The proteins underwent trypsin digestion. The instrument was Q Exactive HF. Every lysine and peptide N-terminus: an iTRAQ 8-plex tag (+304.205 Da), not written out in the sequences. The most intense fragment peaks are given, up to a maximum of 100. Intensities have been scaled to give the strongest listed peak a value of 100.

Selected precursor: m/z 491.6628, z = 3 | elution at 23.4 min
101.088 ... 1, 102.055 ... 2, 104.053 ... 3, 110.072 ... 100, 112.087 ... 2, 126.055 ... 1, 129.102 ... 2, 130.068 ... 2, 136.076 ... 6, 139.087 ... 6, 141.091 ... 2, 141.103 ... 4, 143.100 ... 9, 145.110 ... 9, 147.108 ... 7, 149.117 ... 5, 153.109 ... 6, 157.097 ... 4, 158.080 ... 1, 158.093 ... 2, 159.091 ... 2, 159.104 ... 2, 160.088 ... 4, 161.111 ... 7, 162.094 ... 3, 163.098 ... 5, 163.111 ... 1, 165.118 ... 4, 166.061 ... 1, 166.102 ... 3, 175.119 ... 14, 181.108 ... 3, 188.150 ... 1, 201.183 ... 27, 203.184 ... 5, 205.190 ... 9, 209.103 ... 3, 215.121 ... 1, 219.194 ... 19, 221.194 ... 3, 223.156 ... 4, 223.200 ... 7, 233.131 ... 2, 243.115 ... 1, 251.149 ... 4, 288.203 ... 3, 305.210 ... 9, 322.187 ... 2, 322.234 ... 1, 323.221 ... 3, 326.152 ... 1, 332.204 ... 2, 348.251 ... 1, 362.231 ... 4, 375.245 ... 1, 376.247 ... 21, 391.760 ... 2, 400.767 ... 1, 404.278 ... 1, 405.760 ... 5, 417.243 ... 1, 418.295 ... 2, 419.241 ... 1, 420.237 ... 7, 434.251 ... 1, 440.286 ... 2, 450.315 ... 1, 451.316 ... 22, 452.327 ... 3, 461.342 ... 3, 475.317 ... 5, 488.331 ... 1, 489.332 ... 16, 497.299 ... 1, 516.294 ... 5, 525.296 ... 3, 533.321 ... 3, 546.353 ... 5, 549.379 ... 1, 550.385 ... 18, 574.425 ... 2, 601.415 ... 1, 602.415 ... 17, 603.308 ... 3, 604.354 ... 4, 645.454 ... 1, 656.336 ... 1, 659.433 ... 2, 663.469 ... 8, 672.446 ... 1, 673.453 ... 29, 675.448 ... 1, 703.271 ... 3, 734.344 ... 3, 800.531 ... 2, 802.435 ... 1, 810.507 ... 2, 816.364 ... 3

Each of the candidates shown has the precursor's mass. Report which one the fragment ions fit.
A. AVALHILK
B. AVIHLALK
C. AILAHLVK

C, namely AILAHLVK.

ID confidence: confident, 99%
Peaks accounted for:
110.072  imm. H
673.453  b4
451.316  y1
376.247  b1
550.385  y2
602.415  b3
489.332  b2
305.210  intact tag
663.469  y3
405.760  b5(2+)
251.149  int(HL)
223.156  int(HL-CO)
209.103  int(AH)
181.108  int(AH-CO)
461.342  a2
322.187  int(LAH)
574.425  a3
800.531  y4
810.507  b5
645.454  y3-H2O
348.251  a1
400.767  y4(2+)